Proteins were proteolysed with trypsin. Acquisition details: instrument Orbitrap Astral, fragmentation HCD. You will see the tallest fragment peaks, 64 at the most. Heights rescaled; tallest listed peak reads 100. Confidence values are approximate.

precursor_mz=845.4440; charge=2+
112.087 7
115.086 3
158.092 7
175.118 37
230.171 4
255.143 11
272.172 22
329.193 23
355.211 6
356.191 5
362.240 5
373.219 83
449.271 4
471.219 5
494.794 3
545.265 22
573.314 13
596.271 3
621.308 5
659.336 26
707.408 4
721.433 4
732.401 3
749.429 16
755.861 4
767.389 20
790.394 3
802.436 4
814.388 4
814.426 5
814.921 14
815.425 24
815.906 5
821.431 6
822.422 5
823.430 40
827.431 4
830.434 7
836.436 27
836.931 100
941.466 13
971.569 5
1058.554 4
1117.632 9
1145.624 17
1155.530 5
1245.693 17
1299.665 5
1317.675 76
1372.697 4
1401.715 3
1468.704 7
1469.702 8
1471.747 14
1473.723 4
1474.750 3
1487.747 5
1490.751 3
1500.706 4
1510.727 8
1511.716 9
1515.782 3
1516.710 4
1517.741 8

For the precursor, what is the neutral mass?
1688.873 Da, found by subtracting 1.00728 from the m/z and multiplying the difference by 2.

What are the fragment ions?
y1 at 175.118 | y2 at 272.172 | y3 at 373.219 | y5 at 545.265 | y9 at 941.466 | y12(2+) at 621.308 | b1 at 362.240 | b2 at 449.271 | b5 at 749.429 | b9 at 1145.624 | b9(2+) at 573.314 | b11 at 1317.675 | b11(2+) at 659.336 | b13 at 1515.782 | y1-NH3 at 158.092 | y2-NH3 at 255.143 | y3-H2O at 355.211 | y3-NH3 at 356.191 | y4-NH3 at 471.219 | b5-NH3 at 732.401 | b11-H2O at 1299.665 | b12-NH3 at 1401.715 | a9 at 1117.632 | parent-H2O(2+) at 836.436 | parent-NH3(2+) at 836.931 | imm(R-NH3) at 112.087

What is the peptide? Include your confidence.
{"(tmtpro)-GSGSRPGIEGDTPR": 0.99}

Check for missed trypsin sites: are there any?
Missed cleavages: none.

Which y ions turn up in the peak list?
y1, y2, y3, y5, y9 and y12.

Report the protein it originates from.
Isoform LCRMP-4 of Dihydropyrimidinase-related protein 3 (DPYSL3, Q14195-2), residues 74 to 87.

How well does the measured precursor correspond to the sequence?
The theoretical value, m/z 845.4456, yields a relative error of -1.9 ppm.